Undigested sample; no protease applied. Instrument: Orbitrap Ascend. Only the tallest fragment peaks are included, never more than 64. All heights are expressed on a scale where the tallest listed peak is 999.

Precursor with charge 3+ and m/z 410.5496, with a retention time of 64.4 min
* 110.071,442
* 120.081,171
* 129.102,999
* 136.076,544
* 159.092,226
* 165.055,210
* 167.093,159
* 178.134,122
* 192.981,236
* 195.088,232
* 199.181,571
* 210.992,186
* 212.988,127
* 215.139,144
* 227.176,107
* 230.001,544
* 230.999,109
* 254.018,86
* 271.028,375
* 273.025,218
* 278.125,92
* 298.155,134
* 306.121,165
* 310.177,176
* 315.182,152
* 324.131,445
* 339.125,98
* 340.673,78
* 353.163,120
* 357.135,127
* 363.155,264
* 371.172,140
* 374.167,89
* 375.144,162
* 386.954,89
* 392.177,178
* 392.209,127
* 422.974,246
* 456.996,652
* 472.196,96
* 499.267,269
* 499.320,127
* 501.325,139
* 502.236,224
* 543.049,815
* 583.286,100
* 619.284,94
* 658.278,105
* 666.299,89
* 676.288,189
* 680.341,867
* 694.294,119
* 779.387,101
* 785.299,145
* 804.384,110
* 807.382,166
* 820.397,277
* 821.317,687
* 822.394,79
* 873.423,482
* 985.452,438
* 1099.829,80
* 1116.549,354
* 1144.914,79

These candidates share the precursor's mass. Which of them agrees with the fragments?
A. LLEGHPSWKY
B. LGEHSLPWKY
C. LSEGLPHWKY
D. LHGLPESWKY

The answer is A, LLEGHPSWKY. Matches among the b and y ions: 7 for A, 2 for B, 2 for C and 3 for D.

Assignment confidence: 0.99
Matched peaks: 680.341 = y5 | 199.181 = a2 | 136.076 = Imm-Y | 324.131 = EGH internal | 110.071 = Imm-H | 985.452 = y8-H2O | 1116.549 = y9 | 499.267 = PSWK internal | 159.092 = Imm-W | 502.236 = y8²⁺ | 310.177 = y2 | 306.121 = EGH-H2O internal | 371.172 = PSW internal | 353.163 = PSW-H2O internal | 227.176 = b2 | 583.286 = y4 | 340.673 = y5²⁺